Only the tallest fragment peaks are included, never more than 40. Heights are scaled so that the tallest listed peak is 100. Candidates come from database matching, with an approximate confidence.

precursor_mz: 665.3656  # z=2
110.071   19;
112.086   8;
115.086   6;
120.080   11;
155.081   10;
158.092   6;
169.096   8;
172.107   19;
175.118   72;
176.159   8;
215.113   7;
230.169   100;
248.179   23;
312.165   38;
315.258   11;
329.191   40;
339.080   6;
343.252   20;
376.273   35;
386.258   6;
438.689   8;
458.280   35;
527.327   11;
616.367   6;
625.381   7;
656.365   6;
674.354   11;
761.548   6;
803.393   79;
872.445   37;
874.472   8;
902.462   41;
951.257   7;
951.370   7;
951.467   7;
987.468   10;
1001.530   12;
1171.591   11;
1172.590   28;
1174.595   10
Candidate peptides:
1) (tmt)-LDSEEVVPGR [99%]
Mods: a TMT 6/10/11-plex tag on the N-terminus
Chemical formula: C54[13C]4H97N14[15N]O20
Theoretical neutral mass: 1328.7139 Da
Precursor error: +2.1 ppm
Explained intensity: 70%
Bonds covered: 7 of 9
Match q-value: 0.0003
Fragment assignments: 175.118 [y1], 329.191 [y3], 527.327 [y5], 656.365 [y6], 872.445 [y8], 987.468 [y9], 343.252 [b1], 458.280 [b2], 674.354 [b4], 803.393 [b5], 902.462 [b6], 1001.530 [b7], 158.092 [y1-NH3], 215.113 [y2-NH3], 312.165 [y3-NH3], 315.258 [a1], 874.472 [a6], 155.081 [int(PG)], 112.086 [imm(R-NH3)], 230.169 [whole tag]

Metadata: The sample was sourced from Chlamydomonas reinhardtii. The sample: method: TMT 6-plex, Q Exactive Plus. Protease used: trypsin. Fragmentation type: HCD.